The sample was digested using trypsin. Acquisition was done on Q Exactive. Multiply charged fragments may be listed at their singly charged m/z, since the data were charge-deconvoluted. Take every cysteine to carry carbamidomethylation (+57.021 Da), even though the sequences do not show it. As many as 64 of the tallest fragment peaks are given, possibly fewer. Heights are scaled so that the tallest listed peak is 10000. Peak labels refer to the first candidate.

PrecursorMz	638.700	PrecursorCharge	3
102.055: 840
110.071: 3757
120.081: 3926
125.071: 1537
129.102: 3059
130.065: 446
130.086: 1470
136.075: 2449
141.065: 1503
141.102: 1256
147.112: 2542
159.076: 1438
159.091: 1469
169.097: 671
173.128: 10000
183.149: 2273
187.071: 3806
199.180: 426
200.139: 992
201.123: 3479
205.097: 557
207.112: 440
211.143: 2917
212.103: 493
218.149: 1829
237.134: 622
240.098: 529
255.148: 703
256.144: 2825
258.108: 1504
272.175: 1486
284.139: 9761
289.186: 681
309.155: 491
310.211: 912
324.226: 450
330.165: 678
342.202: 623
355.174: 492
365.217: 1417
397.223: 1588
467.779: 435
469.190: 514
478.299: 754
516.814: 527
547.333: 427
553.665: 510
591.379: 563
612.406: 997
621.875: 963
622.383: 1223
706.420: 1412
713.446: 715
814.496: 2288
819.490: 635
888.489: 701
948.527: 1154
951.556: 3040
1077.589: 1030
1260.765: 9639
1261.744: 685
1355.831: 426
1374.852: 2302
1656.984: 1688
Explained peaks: 147.112 is y1 +K, 218.149 is y2 +A, 289.186 is y3 +A, 612.406 is y6 +PLL, 814.496 is y8 +TT, 951.556 is y9 +H, 1260.765 is y12 +PLV, 1656.984 is y15 +PWI, 187.071 is b2 +AD, 258.108 is b3 +A, 129.102 is y1-H2O, 130.086 is y1-NH3, 200.139 is y2-H2O, 201.123 is y2-NH3, 516.814 is y10-H2O 2+, 621.875 is y12-H2O 2+, 1355.831 is y13-H2O, 240.098 is b3-H2O, 159.076 is a2, 141.102 is internal-AP-CO, 169.097 is internal-AP, 183.149 is internal-IP-CO, 211.143 is internal-IP, 237.134 is internal-VH, 256.144 is internal-PW-CO, 284.139 is internal-PW, 310.211 is internal-PLV, 324.226 is internal-IPL, 355.174 is internal-APW, 397.223 is internal-PWI, 110.071 is Imm-H, 159.091 is Imm-W
Peptide: ADAPWIPLVHTTPLLAAK - firm, 99%
Modified residues: none
Share of listed intensity explained: 63%
Bonds covered: 9 of 17
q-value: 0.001
Order not shown by the fragments: A1-D2, P4-I6, P7-V9, P13-L15